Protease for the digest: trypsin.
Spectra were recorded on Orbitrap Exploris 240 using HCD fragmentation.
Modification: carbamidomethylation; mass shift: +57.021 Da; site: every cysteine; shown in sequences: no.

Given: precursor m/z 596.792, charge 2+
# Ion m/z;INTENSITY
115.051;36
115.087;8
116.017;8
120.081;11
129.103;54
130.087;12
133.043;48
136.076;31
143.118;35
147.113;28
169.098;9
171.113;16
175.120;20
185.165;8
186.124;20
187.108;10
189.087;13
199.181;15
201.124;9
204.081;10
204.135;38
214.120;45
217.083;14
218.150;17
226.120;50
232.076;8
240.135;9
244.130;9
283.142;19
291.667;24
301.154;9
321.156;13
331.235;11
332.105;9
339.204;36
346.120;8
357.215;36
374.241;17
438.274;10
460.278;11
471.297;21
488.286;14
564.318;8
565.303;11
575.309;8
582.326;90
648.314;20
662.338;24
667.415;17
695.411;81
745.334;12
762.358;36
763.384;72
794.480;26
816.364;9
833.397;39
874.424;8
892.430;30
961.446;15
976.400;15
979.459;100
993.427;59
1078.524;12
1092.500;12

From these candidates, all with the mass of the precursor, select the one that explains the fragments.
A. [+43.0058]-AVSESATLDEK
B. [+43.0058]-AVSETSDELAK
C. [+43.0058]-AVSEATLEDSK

B

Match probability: 85%
Interpreted peaks: {"b(1)": 115.051, "y(1)-H2O": 129.103, "y(1)-NH3": 130.087, "y(1)": 147.113, "a(2)": 186.124, "y(2)-NH3": 201.124, "b(2)": 214.120, "y(2)": 218.150, "b(3)-H2O": 283.142, "b(3)": 301.154, "y(3)": 331.235, "y(4)": 460.278, "y(5)": 575.309, "y(6)": 662.338, "y(7)": 763.384, "y(8)-H2O": 874.424, "y(8)": 892.430, "y(9)-H2O": 961.446, "y(9)": 979.459, "y(10)": 1078.524}